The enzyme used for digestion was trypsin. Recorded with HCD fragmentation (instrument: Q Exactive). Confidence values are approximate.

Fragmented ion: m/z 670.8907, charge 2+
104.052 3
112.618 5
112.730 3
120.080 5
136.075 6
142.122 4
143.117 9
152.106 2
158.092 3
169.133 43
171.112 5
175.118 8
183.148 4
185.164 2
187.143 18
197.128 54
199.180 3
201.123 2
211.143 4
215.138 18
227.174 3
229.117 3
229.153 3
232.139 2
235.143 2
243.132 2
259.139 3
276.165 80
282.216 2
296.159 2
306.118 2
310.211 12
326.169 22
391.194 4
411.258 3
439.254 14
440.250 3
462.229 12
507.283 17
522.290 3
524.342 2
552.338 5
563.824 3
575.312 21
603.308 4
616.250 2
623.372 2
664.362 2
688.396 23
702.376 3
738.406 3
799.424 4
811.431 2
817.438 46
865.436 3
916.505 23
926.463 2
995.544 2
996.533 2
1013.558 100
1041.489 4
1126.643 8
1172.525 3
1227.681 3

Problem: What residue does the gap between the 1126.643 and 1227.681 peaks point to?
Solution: They sit 101.038 apart, and that matches threonine (T) (residue mass 101.048).

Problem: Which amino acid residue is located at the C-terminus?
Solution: Arginine (R).

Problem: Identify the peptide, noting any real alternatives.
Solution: LTLPVELLADTR - 99%

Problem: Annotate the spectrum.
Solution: y1-NH3 158.092 | y1 175.118 | int LP-CO 183.148 | a2 187.143 | b2-H2O 197.128 | int LL-CO 199.180 | int VE-CO 201.123 | int LP 211.143 | b2 215.138 | int LL 227.174 | int VE 229.117 | int EL 243.132 | y2-NH3 259.139 | y2 276.165 | b3-H2O 310.211 | int PVE 326.169 | y3 391.194 | int TLPV 411.258 | int LPVE 439.254 | y4 462.229 | y9 2+ 507.283 | b5 524.342 | int PVELL 552.338 | y10 2+ 563.824 | y5 575.312 | int PVELLA 623.372 | y6 688.396 | y7-H2O 799.424 | y7 817.438 | y8 916.505 | y9-H2O 995.544 | y9-NH3 996.533 | y9 1013.558 | y10 1126.643 | y11 1227.681

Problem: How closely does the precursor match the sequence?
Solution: The mass error is -3.2 ppm, as the calculated m/z is 670.8928.